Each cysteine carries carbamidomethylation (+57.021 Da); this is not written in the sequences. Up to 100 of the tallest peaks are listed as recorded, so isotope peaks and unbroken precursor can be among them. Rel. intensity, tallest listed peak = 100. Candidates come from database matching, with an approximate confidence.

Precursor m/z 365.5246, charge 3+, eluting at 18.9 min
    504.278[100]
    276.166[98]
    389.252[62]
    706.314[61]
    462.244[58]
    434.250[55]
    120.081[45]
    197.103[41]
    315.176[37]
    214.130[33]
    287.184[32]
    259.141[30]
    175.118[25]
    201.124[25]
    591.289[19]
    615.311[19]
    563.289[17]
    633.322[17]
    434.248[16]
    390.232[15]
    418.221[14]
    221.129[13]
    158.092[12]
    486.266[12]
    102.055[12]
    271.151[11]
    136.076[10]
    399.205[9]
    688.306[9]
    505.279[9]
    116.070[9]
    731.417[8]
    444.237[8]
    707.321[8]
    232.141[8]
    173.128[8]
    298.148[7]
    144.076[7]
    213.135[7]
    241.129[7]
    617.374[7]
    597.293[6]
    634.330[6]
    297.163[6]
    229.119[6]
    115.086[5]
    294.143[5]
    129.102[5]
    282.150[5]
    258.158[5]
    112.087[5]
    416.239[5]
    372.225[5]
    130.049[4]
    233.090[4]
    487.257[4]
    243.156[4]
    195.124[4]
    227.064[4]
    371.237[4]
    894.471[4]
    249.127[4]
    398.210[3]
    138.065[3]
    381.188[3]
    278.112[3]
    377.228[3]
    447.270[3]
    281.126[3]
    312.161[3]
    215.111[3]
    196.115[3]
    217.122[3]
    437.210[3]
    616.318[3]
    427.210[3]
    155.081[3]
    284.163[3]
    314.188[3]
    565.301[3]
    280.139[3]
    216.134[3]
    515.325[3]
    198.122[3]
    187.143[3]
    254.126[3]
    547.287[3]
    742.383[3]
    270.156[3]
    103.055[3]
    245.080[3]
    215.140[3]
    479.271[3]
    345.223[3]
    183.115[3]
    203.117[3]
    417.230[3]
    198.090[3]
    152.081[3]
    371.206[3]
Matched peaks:
- imm E, 102.055
- imm R-NH3, 112.087
- imm F, 120.081
- b3++, 158.092
- y1+, 175.118
- internal-IT-CO, 187.143
- b2-NH3+, 197.103
- internal-DI-CO, 201.124
- b2+, 214.130
- internal-IT, 215.140
- internal-DI, 229.119
- y2-H2O+, 258.158
- y2-NH3+, 259.141
- y2+, 276.166
- a3+, 287.184
- b3-H2O+, 297.163
- b3-NH3+, 298.148
- b3+, 315.176
- y3-H2O+, 371.237
- y3-NH3+, 372.225
- y3+, 389.252
- a4+, 434.250
- b4-H2O+, 444.237
- b4+, 462.244
- y4-H2O+, 486.266
- y4-NH3+, 487.257
- y4+, 504.278
- y4+ 13C, 505.279
- a5+, 563.289
- b5+, 591.289
- y5-H2O+, 615.311
- y5-H2O+ 13C, 616.318
- y5+, 633.322
- y5+ 13C, 634.330
- b6-H2O+, 688.306
- b6+, 706.314
- b6+ 13C, 707.321
Sequence: GRTFEDITR
Confidence: 99%
Could also be: nothing close
Monoisotopic mass: 1093.5516 Da
Precursor mass error: +0.3 ppm
Bond coverage: 7 of 8
Measured neutral mass: 1093.552 Da

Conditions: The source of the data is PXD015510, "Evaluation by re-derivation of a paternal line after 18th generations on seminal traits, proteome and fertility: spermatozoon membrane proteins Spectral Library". Taxonomy: Oryctolagus cuniculus cuniculus. Sample details: strain: paternal line R; material: spermatozoa. The protease used was trypsin. MS instrument: TripleTOF 5600.